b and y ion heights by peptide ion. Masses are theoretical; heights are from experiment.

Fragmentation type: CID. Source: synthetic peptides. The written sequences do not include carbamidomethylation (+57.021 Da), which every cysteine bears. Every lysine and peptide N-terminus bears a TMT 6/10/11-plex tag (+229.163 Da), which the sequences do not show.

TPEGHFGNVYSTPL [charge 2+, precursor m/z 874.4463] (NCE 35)
[330.2024, 3] y3; [331.2179, 3] b1; [535.2668, 11] b8^2; [557.3132, 4] b3; [567.7825, 1] y10^2;
[584.8011, 51] b9^2; [596.2933, 15] y11^2; [614.3347, 15] b4; [666.3327, 60] b10^2; [679.3661, 5] y6;
[709.8488, 16] b11^2; [751.3936, 100] b5; [760.3726, 27] b12^2; [808.8990, 21] b13^2; [850.4305, 3] y8;
[898.4620, 5] b6; [997.4989, 1] y9; [1069.5264, 3] b8; [1168.5948, 10] b9; [1331.6582, 4] b10;
[1417.6747, 3] y13; [1418.6902, 5] b11; [1519.7379, 4] b12

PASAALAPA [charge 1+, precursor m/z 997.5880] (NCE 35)
[485.2921, 2] b3; [556.3292, 5] b4; [627.3663, 12] b5; [740.4504, 35] b6; [811.4875, 100] b7;
[908.5403, 2] b8

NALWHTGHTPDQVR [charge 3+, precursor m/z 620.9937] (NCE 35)
[175.1190, 4] y1; [274.1874, 4] y2; [402.2459, 85] y3; [415.2502, 15] b2; [426.7198, 48] y7^2;
[455.2305, 22] y8^2; [476.7637, 70] b6^2; [505.7543, 78] y9^2; [517.2729, 15] y4; [528.3343, 44] b3;
[574.2838, 93] y10^2; [614.3256, 100] y5; [667.3234, 7] y11^2; [672.8541, 26] b10^2; [714.4136, 74] b4;
[715.3734, 96] y6; [723.8655, 11] y12^2; [730.3676, 52] b11^2; [794.3969, 19] b12^2; [843.9312, 30] b13^2;
[851.4725, 59] b5; [852.4323, 81] y7; [909.4537, 63] y8; [952.5202, 15] b6; [1009.5417, 11] b7;
[1010.5014, 30] y9

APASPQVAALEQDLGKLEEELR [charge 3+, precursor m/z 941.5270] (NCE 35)
[273.6477, 2] y4^2; [288.2030, 5] y2; [301.2073, 9] b1; [417.2456, 3] y3; [469.2972, 3] b3;
[546.2882, 7] y4; [556.3292, 11] b4; [601.8508, 3] y8^2; [658.3928, 17] y9^2; [675.3308, 3] y5;
[715.9062, 4] y10^2; [779.9355, 11] y11^2; [781.4406, 6] b6; [788.4149, 5] y6; [844.4568, 2] y12^2;
[880.5090, 5] b7; [900.9988, 2] y13^2; [951.5461, 3] b8; [972.0360, 3] y15^2; [1018.0831, 10] b16^2;
[1021.5702, 4] y16^2; [1022.5832, 4] b9; [1074.6251, 6] b17^2; [1134.1259, 20] y18^2; [1135.6672, 7] b10;
[1139.1464, 13] b18^2; [1145.6727, 1] y7; [1177.6418, 8] y19^2; [1202.6942, 5] y8; [1203.6677, 12] b19^2;
[1213.1604, 2] y20^2; [1261.6868, 100] y21^2; [1264.7098, 6] b11; [1268.1890, 22] b20^2; [1315.7783, 8] y9;
[1324.7310, 10] b21^2; [1430.8052, 3] y10; [1507.7954, 13] b13; [1558.8638, 3] y11; [1687.9064, 3] y12;
[1800.9905, 2] y13; [1872.0276, 2] y14; [1943.0647, 1] y15

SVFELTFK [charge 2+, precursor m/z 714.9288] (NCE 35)
[317.2022, 30] b1; [376.2757, 35] y1; [416.2707, 36] b2; [523.3442, 47] y2; [556.8313, 3] y7^2;
[563.3391, 31] b3; [624.3918, 67] y3; [692.3817, 100] b4; [737.4759, 52] y4; [805.4657, 39] b5;
[866.5185, 33] y5; [906.5134, 28] b6; [1013.5869, 62] y6; [1053.5818, 8] b7; [1112.6553, 18] y7

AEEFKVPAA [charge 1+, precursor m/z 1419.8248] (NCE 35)
[559.2925, 1] b3; [706.3609, 2] b4; [861.5396, 2] y6; [990.5822, 2] y7; [1063.6188, 58] b5;
[1119.6248, 1] y8; [1162.6873, 100] b6; [1259.7400, 1] b7; [1330.7771, 7] b8

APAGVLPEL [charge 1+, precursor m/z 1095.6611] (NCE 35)
[358.1973, 2] y3; [469.2972, 6] b3; [471.2813, 3] y4; [526.3187, 24] b4; [625.3871, 63] b5;
[738.4711, 100] b6; [795.4611, 27] y8; [835.5239, 2] b7; [964.5665, 20] b8

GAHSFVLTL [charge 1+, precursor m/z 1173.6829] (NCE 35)
[358.2288, 2] b2; [495.2877, 12] b3; [582.3197, 18] b4; [592.3705, 3] y5; [729.3881, 51] b5;
[816.4614, 6] y7; [828.4565, 94] b6; [887.4985, 3] y8; [941.5406, 100] b7; [1042.5883, 92] b8

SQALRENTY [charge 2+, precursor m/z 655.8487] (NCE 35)
[283.1288, 8] y2; [317.2022, 24] b1; [341.6614, 1] y5^2; [393.2452, 35] b5^2; [397.1718, 4] y3;
[398.2034, 1] y6^2; [433.7220, 1] y7^2; [445.2608, 35] b2; [457.7665, 42] b6^2; [497.7513, 9] y8^2;
[514.7880, 52] b7^2; [516.2979, 62] b3; [526.2144, 13] y4; [565.3118, 91] b8^2; [629.3820, 100] b4;
[682.3155, 16] y5; [785.4831, 11] b5; [795.3995, 22] y6; [866.4366, 33] y7; [914.5257, 6] b6;
[994.4952, 39] y8; [1028.5686, 8] b7; [1129.6163, 3] b8

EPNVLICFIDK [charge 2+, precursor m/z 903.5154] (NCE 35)
[359.2128, 53] b1; [376.2757, 76] y1; [456.2656, 2] b2; [491.3027, 21] y2; [570.3085, 12] b3;
[604.3867, 13] y3; [669.3769, 30] b4; [724.4127, 13] y10^2; [751.4551, 22] y4; [782.4610, 48] b5;
[895.5450, 33] b6; [911.4858, 38] y5; [1024.5698, 39] y6; [1055.5757, 11] b7; [1137.6539, 37] y7;
[1202.6440, 12] b8; [1236.7223, 8] y8; [1315.7281, 14] b9; [1350.7653, 2] y9; [1430.7551, 80] b10;
[1447.8180, 100] y10

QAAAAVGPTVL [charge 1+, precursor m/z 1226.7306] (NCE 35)
[358.2288, 4] b1; [429.2659, 10] b2; [500.3030, 24] b3; [571.3401, 36] b4; [642.3773, 68] b5;
[741.4457, 100] b6; [798.4720, 48] y9; [895.5199, 1] b8; [996.5676, 18] b9; [1095.6360, 54] b10